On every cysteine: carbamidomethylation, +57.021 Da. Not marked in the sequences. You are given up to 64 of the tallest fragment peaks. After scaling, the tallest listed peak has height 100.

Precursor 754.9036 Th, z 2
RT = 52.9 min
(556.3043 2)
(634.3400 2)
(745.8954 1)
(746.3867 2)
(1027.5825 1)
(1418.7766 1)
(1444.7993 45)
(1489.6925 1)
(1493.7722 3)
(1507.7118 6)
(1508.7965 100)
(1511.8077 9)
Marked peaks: 745.8954 is p-H2O^2+, 746.3867 is p-NH3^2+, 1508.7965 is p
Peptide call: FNRPFM(ox)VIIAER
How sure: 0.60
Other possibilities: anything else (prob. 0.40)
Neutral mass: 1507.793 Da

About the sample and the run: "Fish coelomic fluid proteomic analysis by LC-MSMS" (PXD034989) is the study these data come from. The peptides come from proteins digested with trypsin. Acquired on timsTOF Pro.